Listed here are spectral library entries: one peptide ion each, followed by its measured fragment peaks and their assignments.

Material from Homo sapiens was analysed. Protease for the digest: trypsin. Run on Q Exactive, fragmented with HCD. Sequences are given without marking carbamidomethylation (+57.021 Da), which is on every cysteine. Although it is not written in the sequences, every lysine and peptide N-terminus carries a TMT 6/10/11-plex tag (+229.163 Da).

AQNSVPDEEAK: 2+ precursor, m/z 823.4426
138.055 63
160.465 23
171.076 27
173.149 41
186.153 29
188.159 47
198.524 22
213.087 37 int PD
230.170 685 intact tag
233.039 24
243.601 27
248.423 29
273.212 169 a1
284.334 29
293.557 26
298.954 28
301.208 276 b1
303.063 27
376.275 273 y1
387.466 31
401.271 51 a2
417.643 32
429.265 202 b2
444.318 34
447.312 385 y2
515.314 50 a3
543.308 232 b3
557.205 33
570.556 30
576.354 161 y3
602.345 263 a4
612.328 53 b4-H2O
630.340 697 b4
701.416 384 a5
705.399 375 y4
729.407 525 b5
758.884 39
759.388 50
760.351 51
814.581 41
814.930 277 prec-NH3^2+
899.468 56 y6-H2O
917.478 999 y6
941.488 127 b7
944.307 41
1013.595 38
1016.543 60 y7
1103.582 49 y8
1217.623 69 y9
1270.606 58 b10
1416.714 67
1488.743 182
1491.758 149
Confidence: confident

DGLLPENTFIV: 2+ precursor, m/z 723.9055
120.081 250 imm F
153.066 12
170.093 15
171.077 10
188.103 14 int NT-CO
198.088 59 int NT-H2O
199.108 50 int PE-CO
216.098 56 int NT
221.129 19 int TF-CO
227.103 107 int PE
230.170 46 intact tag
231.170 51 y2
233.165 47 int FI-CO
248.181 13
249.123 10 int TF
261.159 15 int FI
296.125 11
309.120 12
313.151 14
318.145 11
323.135 11 int PEN-H2O
327.130 14
341.146 131 int PEN
345.198 43 b1
363.167 12 int NTF
363.224 10
376.276 27
380.193 14
397.172 18
398.169 10
402.219 73 b2
406.172 25
414.199 11
424.183 150
442.194 42 int PENT
487.309 126 a3
514.301 21
515.303 479 b3
526.285 57
535.291 48
543.257 12
544.241 23
600.393 126 a4
610.378 13 b4-H2O
627.385 34
628.387 999 b4
678.365 12
826.494 28
853.484 10
854.483 205 b6
968.526 101 b7
1025.554 29
1041.581 26 a8
1051.563 109 b8-H2O
1069.572 58 b8
1216.643 14 b9
Confidence: confident

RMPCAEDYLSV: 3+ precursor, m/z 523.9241
120.081 63
136.076 196 imm Y
143.118 12
148.061 50
158.092 15
159.092 28
159.113 114
175.119 57
182.129 10
183.055 12
183.113 10
187.108 37 y2-H2O
188.160 15
205.118 157 y2
219.098 49
230.170 168 intact tag
248.181 156
251.150 11
343.253 12
344.250 28
365.239 33
367.228 10
369.245 30
373.703 28
376.275 74
386.271 45 b1
390.201 14
409.221 61
420.992 11
423.220 14 b5^2+
431.244 13
447.222 37
458.170 11 int PCAE
473.744 42
487.741 74 b6^2+
496.255 37
500.284 59 b2-NH3
509.262 135
517.310 16 b2
518.296 52
544.329 16
545.254 999 b7^2+
546.292 98
546.380 13
573.199 15 int PCAED
612.790 61
626.785 71 b8^2+
628.339 13
632.327 13
666.361 12
707.395 13
716.396 213
717.841 12 b10-H2O^2+
757.365 32 b4-NH3
829.404 14
829.480 33
892.510 12
930.464 11
931.377 12
935.386 15
1072.474 17 b7-NH3
1089.502 164 b7
Confidence: confident

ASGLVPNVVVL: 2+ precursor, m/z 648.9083
120.081 93
136.076 59
155.070 52
167.082 21
169.134 13 int VP-CO
171.113 14 int GL
171.149 24 int VV-CO
175.119 26
184.108 46 int PN-CO
197.129 12 int VP
199.145 17 int VV
212.103 505 int PN
230.170 183 intact tag
231.171 55 y2
248.181 73
266.150 63
277.086 10
283.176 69
288.204 14
301.207 45 b1
311.172 185 int VPN
311.641 13
315.258 15
343.254 17
358.158 12
375.231 11
376.276 73
377.737 23
387.745 13
388.239 11 b2
400.276 13
410.241 21 int VPNV
445.261 90 b3
456.904 11
459.237 12
484.291 19
503.287 22
530.353 117 a4
530.389 17
549.290 21
558.346 472 b4
586.354 17
597.026 12
620.345 39
629.420 118 a5
656.410 43
657.357 23
657.414 999 b5
658.362 64
689.294 14
733.428 16
761.438 53
777.396 48
836.461 18
840.461 23
867.512 14
868.509 281 b7
939.582 18 a8
967.574 51 b8
1036.988 14
1090.545 14
1251.896 15
1294.784 12
Confidence: confident

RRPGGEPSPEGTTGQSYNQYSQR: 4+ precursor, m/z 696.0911
136.076 745 imm Y
159.076 161 int GT
175.119 480 y1
186.087 110 int GQ
216.098 105 int QS
223.108 249
243.108 143 int NQ
248.180 107
286.151 151 y2-NH3
303.177 158 y2
356.537 106
390.209 729 y3
406.172 106 int YNQ
431.568 130 b10^3+
441.759 367 b6^2+
450.574 200 b11^3+
478.254 212
505.933 218
511.937 185
519.804 219
524.796 694 b8-H2O^2+
533.801 497 b8^2+
542.371 103 b2
553.273 751 y4
632.850 270
638.337 299 b10-NH3^2+
646.848 835 b10^2+
661.361 133
664.305 218 y5-NH3
666.850 139 b11-NH3^2+
675.360 669 b11^2+
681.330 452 y5
703.373 202
703.873 288
711.886 309
716.878 653 b12-H2O^2+
725.884 236 b12^2+
745.394 106
753.896 168
754.396 169
762.407 245
767.402 242 b13-H2O^2+
776.410 134 b13^2+
778.348 244 y6-NH3
782.904 119
790.919 176
795.374 999 y6
804.918 404 b14^2+
813.431 156
854.950 245
868.947 304 b15^2+
889.953 116
894.946 124
898.465 289
903.460 339 b16-H2O^2+
912.463 140 b16^2+
941.411 126 y7-NH3
958.437 596 y7
979.998 158
1028.436 168 y8-NH3
1045.469 685 y8
1051.517 118
1230.555 211 y10
2837.005 164
Confidence: confident